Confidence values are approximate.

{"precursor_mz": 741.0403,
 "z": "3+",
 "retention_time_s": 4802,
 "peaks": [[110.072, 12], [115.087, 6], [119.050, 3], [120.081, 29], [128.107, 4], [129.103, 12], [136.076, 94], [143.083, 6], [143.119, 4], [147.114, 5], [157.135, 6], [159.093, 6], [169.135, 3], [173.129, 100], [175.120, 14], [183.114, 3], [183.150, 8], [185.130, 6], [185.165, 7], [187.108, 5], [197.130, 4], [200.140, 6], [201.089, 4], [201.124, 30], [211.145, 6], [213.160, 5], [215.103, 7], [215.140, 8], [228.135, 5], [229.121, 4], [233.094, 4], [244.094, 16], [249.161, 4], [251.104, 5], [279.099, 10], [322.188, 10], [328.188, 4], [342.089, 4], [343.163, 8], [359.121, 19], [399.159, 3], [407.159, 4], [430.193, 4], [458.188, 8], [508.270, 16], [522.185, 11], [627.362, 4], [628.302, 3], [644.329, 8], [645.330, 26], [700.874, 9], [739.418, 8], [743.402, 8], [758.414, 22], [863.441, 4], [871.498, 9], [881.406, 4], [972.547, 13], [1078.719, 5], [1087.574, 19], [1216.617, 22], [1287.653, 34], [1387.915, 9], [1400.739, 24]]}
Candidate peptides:
1) SLYDQDVLAEDTILHWFR: probable
Elemental formula: C102H149N25O31
Calculated monoisotopic mass: 2220.0851 Da
Error: +6.3 ppm
Measured neutral mass: 2220.099 Da
Residues whose order the peaks leave open: S1-L2, Y3-V7
Peaks accounted for:
imm. H: 110.072
imm. F: 120.081
imm. Y: 136.076
internal-LA-CO: 157.135
imm. W: 159.093
a2: 173.129
y1: 175.120
b2-H2O: 183.114
internal-LA: 185.130
internal-VL-CO: 185.165
internal-DV-CO: 187.108
internal-TI-H2O: 197.130
internal-AE: 201.089
b2: 201.124
internal-VL: 213.160
internal-DV: 215.103
internal-TI: 215.140
internal-DQ: 244.094
internal-YD-CO: 251.104
internal-YD: 279.099
y2: 322.188
internal-DVL: 328.188
internal-QDV: 343.163
internal-DQD: 359.121
internal-YDQ: 407.159
internal-DQDV: 458.188
y3: 508.270
internal-YDQD: 522.185
y4-NH3: 628.302
y10^2: 644.329
y4: 645.330
y11^2: 700.874
y5: 758.414
y14-NH3^2: 863.441
y6: 871.498
y7: 972.547
y8: 1087.574
y9: 1216.617
y10: 1287.653
y11: 1400.739

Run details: The protein sample was treated with trypsin for digestion. These are HCD spectra.